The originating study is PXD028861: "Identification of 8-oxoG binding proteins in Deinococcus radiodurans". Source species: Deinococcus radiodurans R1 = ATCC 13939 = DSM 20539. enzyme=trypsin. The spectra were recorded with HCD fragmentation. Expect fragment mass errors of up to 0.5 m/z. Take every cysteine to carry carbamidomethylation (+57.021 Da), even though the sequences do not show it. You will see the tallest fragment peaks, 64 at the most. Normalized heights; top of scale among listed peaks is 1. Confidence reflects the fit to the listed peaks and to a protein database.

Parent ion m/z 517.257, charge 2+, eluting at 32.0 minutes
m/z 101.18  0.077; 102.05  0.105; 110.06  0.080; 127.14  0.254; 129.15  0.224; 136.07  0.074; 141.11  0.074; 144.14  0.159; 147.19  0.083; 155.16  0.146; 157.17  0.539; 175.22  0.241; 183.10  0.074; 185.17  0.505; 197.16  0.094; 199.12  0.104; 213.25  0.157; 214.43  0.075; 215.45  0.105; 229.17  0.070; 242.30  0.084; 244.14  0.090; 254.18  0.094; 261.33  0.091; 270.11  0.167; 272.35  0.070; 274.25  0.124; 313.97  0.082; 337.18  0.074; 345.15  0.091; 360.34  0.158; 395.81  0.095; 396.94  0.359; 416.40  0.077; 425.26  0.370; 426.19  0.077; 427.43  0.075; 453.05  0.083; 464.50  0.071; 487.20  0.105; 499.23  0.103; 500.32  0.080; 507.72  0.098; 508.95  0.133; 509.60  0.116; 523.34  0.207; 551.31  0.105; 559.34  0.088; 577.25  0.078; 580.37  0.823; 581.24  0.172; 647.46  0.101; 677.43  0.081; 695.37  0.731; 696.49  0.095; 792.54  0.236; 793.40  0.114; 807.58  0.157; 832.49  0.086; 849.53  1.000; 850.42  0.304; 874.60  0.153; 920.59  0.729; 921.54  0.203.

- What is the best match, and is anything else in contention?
  IAGPDGYNAR (prob. 99%)

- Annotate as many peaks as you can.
  136.07 is immonium Y; 157.17 is a2 or y1-H2O; 175.22 is y1; 185.17 is b2; 229.17 is y2-NH3; 242.30 is b3; 360.34 is y3; 396.94 is y7++; 416.40 is y8-H2O++; 425.26 is y8++; 523.34 is y4; 580.37 is y5; 581.24 is y5 isotope; 677.43 is y6-H2O; 695.37 is y6; 696.49 is y6 isotope; 792.54 is y7; 793.40 is y7 isotope; 832.49 is y8-NH3; 849.53 is y8; 850.42 is y8 isotope; 920.59 is y9; 921.54 is y9 isotope

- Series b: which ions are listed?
  b2 and b3.

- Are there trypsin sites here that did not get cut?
  The peptide contains none.